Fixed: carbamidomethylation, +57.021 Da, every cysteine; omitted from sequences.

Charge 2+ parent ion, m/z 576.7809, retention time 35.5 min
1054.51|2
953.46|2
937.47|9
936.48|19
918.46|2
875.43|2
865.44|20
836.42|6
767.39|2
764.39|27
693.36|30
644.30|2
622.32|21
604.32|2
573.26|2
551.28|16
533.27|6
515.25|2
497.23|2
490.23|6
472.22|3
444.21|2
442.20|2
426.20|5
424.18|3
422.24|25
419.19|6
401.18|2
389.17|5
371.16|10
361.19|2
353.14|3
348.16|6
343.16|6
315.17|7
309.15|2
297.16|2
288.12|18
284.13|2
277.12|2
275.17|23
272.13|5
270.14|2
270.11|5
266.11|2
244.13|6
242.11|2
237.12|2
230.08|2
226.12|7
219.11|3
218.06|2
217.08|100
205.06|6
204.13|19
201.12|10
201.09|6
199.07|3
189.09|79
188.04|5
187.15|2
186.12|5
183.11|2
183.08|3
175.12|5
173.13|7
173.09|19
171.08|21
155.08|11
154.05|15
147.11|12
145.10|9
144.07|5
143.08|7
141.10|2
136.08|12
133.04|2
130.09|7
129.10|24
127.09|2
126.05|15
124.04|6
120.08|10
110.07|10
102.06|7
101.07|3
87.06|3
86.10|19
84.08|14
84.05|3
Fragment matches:
* 217.08 = b2
* 189.09 = a2
* 693.36 = y7
* 764.39 = y8
* 422.24 = y4
* 129.10 = y1-H2O
* 275.17 = y3
* 622.32 = y6
* 865.44 = y9
* 204.13 = y2
* 936.48 = y10
* 173.09 = internal AT
* 288.12 = b3
* 551.28 = y5
* 84.08 = K-NH3 immonium
* 147.11 = y1
* 155.08 = internal AT-H2O
* 120.08 = F immonium
* 371.16 = b4-H2O
* 145.10 = internal AT-CO
* 143.08 = internal AA
* 102.06 = E immonium
* 226.12 = internal ATA-H2O
* 315.17 = internal ATAA
* 130.09 = y1-NH3
* 348.16 = internal AEF
* 201.09 = internal EA
* 343.16 = internal AAAE
* 244.13 = internal ATA
* 419.19 = internal AAEF
* 270.11 = b3-H2O
* 272.13 = internal AAE
* 389.17 = b4
* 186.12 = y2-H2O
* 84.05 = E-H2O immonium
* 219.11 = internal FA
* 199.07 = b2-H2O
* 183.08 = internal EA-H2O
* 918.46 = y10-H2O
* 442.20 = b5-H2O
* 277.12 = internal EF
Putative peptide: SEATAAAEFAGK
Confidence in the match: 99%
PTMs: none
Calculated mass: 1151.5459 Da
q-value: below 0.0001
From protein: phosphoenolpyruvate carboxykinase (GTP) (DPMN_174514, A0A9D4E6I1)
Location: 483-494
Species: Dreissena polymorpha
Neutral mass: 1151.547 Da

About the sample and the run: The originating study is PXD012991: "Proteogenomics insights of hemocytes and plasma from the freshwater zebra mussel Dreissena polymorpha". Sample source (organism): Dreissena polymorpha. The proteins underwent trypsin digestion. Source instrument: Q Exactive.